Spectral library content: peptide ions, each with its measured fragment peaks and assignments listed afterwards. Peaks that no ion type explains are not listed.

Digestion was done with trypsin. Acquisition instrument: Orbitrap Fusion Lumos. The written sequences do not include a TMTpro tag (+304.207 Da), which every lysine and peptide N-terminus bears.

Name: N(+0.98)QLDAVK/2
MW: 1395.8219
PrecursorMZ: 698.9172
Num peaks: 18
305.215 14 intact tag
420.241 100 b1
451.319 52 y1
548.298 19 b2
550.388 14 y2
621.426 37 y3
633.386 3 a3
661.385 5 b3
689.911 8 precursor-H2O++
736.449 12 y4
776.410 41 b4
847.443 21 b5
849.536 11 y5
918.519 5 a6
946.517 25 b6
959.586 4 y6-H2O
960.569 10 y6-NH3
977.594 38 y6
Est. probability: 99%

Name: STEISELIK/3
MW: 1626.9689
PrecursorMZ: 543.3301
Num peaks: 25
201.123 3 IS internal
217.082 7 SE internal
282.706 2 y2++
305.213 6 intact tag
312.155 2 EIS-H2O internal
330.165 2 EIS internal
392.246 5 b1
451.320 100 y1
475.283 4 b2-H2O
493.295 8 b2
564.403 61 y2
594.341 5 a3
604.327 5 b3-H2O
622.336 81 b3
677.486 12 y3
707.421 3 a4
735.420 26 b4
804.441 27 b5-H2O
806.535 3 y4
822.451 16 b5
893.561 4 y5
923.501 7 a6
933.483 15 b6-H2O
951.494 45 b6
1064.578 5 b7
Est. probability: 99%